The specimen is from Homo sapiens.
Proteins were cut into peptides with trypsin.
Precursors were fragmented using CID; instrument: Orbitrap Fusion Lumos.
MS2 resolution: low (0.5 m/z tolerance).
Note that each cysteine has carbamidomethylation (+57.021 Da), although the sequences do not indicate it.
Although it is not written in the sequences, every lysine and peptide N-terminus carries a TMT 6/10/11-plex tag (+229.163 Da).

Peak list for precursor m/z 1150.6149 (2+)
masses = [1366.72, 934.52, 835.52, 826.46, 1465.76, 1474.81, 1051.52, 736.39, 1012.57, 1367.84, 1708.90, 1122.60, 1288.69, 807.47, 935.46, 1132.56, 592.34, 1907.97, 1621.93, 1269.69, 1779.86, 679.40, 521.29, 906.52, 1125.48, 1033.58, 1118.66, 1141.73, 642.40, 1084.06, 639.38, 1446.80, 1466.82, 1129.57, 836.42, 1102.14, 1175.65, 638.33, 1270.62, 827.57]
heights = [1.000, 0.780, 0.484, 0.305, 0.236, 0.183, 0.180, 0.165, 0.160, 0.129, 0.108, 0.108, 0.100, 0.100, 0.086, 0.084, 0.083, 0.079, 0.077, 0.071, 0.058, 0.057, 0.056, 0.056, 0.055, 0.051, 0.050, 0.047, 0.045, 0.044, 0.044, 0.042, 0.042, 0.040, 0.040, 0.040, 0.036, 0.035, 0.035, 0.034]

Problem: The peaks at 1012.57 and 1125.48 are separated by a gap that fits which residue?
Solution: The spacing of 112.91 matches leucine or isoleucine (L/I), whose residue mass is 113.08.

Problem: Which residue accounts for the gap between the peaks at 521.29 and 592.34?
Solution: The gap is 71.05, which matches alanine (A), residue mass 71.04.

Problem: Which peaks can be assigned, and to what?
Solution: 642.40 is y5, 826.46 is y7 +PS, 1012.57 is y8 +W, 1125.48 is y9 +L, 1269.69 is y11 +GS, 1366.72 is y12 +P, 1465.76 is y13 +V, 1621.93 is y15 +GV, 1708.90 is y16 +S, 1779.86 is y17 +A, 1907.97 is y19 +GA, 521.29 is b3 +YGA, 592.34 is b4 +A, 679.40 is b5 +S, 736.39 is b6 +G, 835.52 is b7 +V, 934.52 is b8 +V, 1175.65 is b11 +PGS, 1288.69 is b12 +L, 1474.81 is b13 +W, 807.47 is a7, 906.52 is a8, 1446.80 is a13, 1141.73 is precursor-H2O²⁺, 827.57 is y7 M+1, 836.42 is b7 M+1, 935.46 is b8 M+1, 1367.84 is y12 M+1, 1466.82 is y13 M+1

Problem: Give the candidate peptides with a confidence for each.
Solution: YGAASGVVPGSLWPSPEQLR
ID confidence: 99%